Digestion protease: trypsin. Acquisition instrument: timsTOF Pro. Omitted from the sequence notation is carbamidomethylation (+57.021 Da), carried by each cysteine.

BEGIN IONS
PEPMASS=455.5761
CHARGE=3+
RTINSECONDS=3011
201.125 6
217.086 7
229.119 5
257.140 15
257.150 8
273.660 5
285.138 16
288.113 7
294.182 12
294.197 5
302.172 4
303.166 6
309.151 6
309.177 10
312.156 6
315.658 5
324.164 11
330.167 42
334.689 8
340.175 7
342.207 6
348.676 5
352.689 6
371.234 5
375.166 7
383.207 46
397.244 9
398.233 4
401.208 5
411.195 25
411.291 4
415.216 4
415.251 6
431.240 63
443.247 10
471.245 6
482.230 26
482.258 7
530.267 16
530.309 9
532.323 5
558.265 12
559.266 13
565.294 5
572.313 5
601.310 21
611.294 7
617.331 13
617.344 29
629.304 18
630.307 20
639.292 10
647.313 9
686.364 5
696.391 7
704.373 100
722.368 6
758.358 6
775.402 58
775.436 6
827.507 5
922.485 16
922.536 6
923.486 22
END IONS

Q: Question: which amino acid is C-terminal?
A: Lysine [K].

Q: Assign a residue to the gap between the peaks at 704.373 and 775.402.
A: The spacing comes out at 71.029. That corresponds to alanine (A), residue mass 71.037.

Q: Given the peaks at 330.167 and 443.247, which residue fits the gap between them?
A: The distance between the peaks is 113.080, which fits the residue mass of leucine or isoleucine (L/I), 113.084.

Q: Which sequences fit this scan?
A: TDLLFASSVHFK
Confidence in the match: secure

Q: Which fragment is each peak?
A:
* 201.13 = int(DL-CO)
* 217.09 = b2
* 229.12 = int(DL)
* 257.14 = y4-NH3²⁺
* 285.14 = int(HF)
* 294.18 = y2
* 302.17 = a3
* 309.18 = y5²⁺
* 312.16 = b3-H2O
* 330.17 = b3
* 352.69 = y6²⁺
* 431.24 = y3
* 443.25 = b4
* 530.31 = y4
* 572.31 = b5-H2O
* 617.34 = y5
* 686.36 = y6-H2O
* 704.37 = y6
* 775.40 = y7
* 922.49 = y8

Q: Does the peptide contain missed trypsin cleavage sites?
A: Count: 0.

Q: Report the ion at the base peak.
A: m/z 704.373 represents y6, namely the last 6 residues (SSVHFK), charge 1+.